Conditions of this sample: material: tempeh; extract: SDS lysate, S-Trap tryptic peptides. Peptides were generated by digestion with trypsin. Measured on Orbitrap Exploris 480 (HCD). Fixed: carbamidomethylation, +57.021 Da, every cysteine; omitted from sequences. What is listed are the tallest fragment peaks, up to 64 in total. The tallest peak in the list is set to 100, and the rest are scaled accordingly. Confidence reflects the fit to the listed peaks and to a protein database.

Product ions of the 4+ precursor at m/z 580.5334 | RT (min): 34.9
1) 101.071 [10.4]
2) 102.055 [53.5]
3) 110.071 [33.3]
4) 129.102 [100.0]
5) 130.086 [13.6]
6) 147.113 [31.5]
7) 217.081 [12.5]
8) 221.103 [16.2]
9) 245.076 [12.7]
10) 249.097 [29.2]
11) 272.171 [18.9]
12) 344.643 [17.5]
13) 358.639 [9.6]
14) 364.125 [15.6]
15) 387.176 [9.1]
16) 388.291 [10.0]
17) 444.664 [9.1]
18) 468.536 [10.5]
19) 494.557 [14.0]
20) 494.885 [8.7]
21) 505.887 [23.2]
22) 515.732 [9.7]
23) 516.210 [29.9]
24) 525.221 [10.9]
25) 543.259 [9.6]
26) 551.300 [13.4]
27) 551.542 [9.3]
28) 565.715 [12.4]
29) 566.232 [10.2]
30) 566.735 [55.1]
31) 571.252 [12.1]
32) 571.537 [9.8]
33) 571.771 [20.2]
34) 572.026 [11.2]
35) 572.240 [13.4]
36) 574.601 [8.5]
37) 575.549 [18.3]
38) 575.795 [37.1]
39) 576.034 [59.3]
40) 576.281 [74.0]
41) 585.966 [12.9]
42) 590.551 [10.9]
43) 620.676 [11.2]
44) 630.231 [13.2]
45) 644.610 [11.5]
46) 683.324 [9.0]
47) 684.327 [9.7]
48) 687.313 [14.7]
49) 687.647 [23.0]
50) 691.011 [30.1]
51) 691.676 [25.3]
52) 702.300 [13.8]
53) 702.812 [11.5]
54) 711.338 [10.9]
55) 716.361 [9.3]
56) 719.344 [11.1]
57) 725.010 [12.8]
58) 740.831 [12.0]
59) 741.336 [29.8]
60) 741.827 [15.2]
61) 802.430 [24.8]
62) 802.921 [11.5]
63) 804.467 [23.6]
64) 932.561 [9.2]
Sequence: [-17.0265]-QHDQSHGDQNEKKGIMDKIK [near certain]
Molecular formula: C96H155N31O34S; Matched intensity: 53%; Bond coverage: 11 of 19; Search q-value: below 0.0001; Measured neutral mass: 2318.104 Da; Order not shown by the fragments: Q1-H2, Q4-H6, G7-D8, Q9-N10, G14-D17
What each peak is: Imm-Q at 101.071, Imm-E at 102.055, Imm-H at 110.071, y1-H2O at 129.102, y1-NH3 at 130.086, y1 at 147.113, a2 at 221.103, b2 at 249.097, b6 2+ at 358.639, b3 at 364.125, y3 at 388.291, b8 2+ at 444.664, b13 3+ at 505.887, b10 2+ at 565.715, precursor-H2O 4+ at 576.034, precursor-NH3 4+ at 576.281, b11 2+ at 630.231, b17 3+ at 644.610, b18 3+ at 687.313, b18 3+ iso1 at 687.647, y18 3+ at 691.011, b19 3+ at 725.010, y14 2+ at 802.430, y7 at 804.467, y8 at 932.561